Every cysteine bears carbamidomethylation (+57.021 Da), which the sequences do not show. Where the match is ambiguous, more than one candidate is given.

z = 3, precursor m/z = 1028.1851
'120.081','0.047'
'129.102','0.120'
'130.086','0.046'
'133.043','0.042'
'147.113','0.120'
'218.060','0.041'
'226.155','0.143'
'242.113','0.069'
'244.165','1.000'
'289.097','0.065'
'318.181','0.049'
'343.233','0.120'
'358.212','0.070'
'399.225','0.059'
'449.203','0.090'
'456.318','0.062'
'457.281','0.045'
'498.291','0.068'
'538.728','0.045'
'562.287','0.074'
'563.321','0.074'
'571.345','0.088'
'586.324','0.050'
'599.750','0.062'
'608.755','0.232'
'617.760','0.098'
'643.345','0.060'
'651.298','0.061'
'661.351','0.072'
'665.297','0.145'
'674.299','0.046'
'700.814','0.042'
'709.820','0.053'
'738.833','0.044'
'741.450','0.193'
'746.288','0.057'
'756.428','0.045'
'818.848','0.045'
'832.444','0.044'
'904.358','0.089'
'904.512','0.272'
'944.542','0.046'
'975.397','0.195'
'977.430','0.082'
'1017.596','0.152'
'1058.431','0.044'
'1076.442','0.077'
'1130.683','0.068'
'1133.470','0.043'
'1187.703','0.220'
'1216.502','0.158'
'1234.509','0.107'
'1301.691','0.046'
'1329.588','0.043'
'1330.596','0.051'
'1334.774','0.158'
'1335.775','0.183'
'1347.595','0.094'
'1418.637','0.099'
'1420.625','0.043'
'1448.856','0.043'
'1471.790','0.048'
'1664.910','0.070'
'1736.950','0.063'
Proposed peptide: AM(+15.99)FHGGESAATGTIAGCLFGLLYGLDLVPK
ID confidence: confident, 99%
Mods: oxidation on M2
Mass error: +1.0 ppm
Bonds covered: 19 of 29
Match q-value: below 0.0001
Protein: Inactive ADP-ribosyltransferase ARH2 (ADPRHL1, Q8NDY3)
Taxon: Homo sapiens
Peak annotations:
| m/z | ion |
|---|---|
| 244.17 | y2 |
| 904.51 | y8 |
| 608.76 | b13-H2O^2 |
| 1187.70 | y11 |
| 975.40 | b10 |
| 741.45 | y7 |
| 1335.78 | y12 isotope |
| 1216.50 | b13-H2O |
| 1334.77 | y12 |
| 1017.60 | y9 |
| 665.30 | b14-H2O^2 |
| 226.16 | y2-H2O |
| 147.11 | y1 |
| 129.10 | y1-H2O |
| 343.23 | y3 |
| 1234.51 | b13 |
| 1418.64 | b15 |
| 617.76 | b13^2 |
| 1347.60 | b14 |
| 449.20 | internal-YGLD |
| 904.36 | b9 |
| 571.35 | y5 |
| 1076.44 | b11 |
| 1664.91 | y15 |
| 1130.68 | y10 |
| 289.10 | internal-AGC |
| 456.32 | y4 |
| 399.23 | internal-GLDL |
| 746.29 | b7 |
| 709.82 | b15^2 |
| 1330.60 | b14-H2O isotope |
| 318.18 | internal-LFG |
| 120.08 | Imm-F |
| 130.09 | y1-NH3 |
| 674.30 | b14^2 |
| 538.73 | b11^2 |
| 1058.43 | b11-H2O |
| 1133.47 | b12 |
| 1329.59 | b14-H2O |
| 133.04 | Imm-C(cam) |
| 700.81 | b15-H2O^2 |
| 218.06 | internal-GC |

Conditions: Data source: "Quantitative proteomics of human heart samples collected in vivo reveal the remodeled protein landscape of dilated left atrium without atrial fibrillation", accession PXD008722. Sample source (organism): Homo sapiens. Conditions of this sample: material: right atrium biopsy; clinical group: mitral valve regurgitation; fraction: 6. Proteolytic enzyme: trypsin. Acquisition: HCD on Q Exactive.